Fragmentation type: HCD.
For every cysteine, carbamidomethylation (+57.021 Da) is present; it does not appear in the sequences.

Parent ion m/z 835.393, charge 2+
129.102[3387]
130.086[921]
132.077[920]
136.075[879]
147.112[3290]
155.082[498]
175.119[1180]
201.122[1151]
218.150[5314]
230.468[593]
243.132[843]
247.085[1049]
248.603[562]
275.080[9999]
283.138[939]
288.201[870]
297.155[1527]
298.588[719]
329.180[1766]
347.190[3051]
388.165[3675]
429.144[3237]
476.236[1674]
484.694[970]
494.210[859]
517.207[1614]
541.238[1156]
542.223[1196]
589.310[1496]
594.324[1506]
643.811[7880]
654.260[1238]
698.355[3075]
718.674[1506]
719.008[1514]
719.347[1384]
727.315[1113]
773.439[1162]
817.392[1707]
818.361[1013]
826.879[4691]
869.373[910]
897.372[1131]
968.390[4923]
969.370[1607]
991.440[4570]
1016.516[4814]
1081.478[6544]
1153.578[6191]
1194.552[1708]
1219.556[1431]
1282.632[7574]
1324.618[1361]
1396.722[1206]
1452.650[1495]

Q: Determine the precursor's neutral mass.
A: 1668.771 Da, calculated as (m/z − 1.00728) × 2.

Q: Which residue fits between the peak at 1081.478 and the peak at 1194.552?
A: With a residue mass of 113.084, leucine or isoleucine (L/I) matches the gap of 113.074.

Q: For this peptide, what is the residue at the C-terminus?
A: Lysine (K)

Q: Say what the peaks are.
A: y1 = 147.112, y2 = 218.150, y3 = 347.190, y4 = 476.236, y5 = 589.310, y7 = 773.439, y9 = 1016.516, y10 = 1153.578, y11 = 1282.632, y12 2+ = 698.355, b2 = 275.080, b3 = 388.165, b4 = 517.207, b5 = 654.260, b8 = 968.390, b8 2+ = 484.694, b9 = 1081.478, b9 2+ = 541.238, b10 = 1194.552, b12 = 1452.650, y1-H2O = 129.102, y1-NH3 = 130.086, y2-NH3 = 201.122, y3-H2O = 329.180, a2 = 247.085, p-NH3 2+ = 826.879, internal IE = 243.132

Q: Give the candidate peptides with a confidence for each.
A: NCIEHNEALLEEAK - very strong

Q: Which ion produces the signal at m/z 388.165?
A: Identity of m/z 388.165: b3 - the first 3 residues (NCI), charge 1+.

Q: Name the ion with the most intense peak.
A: The m/z 275.080 peak is b2, meaning the first 2 residues (NC), charge 1+.

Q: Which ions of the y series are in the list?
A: y1, y2, y3, y4, y5, y7, y9, y10, y11 and y12.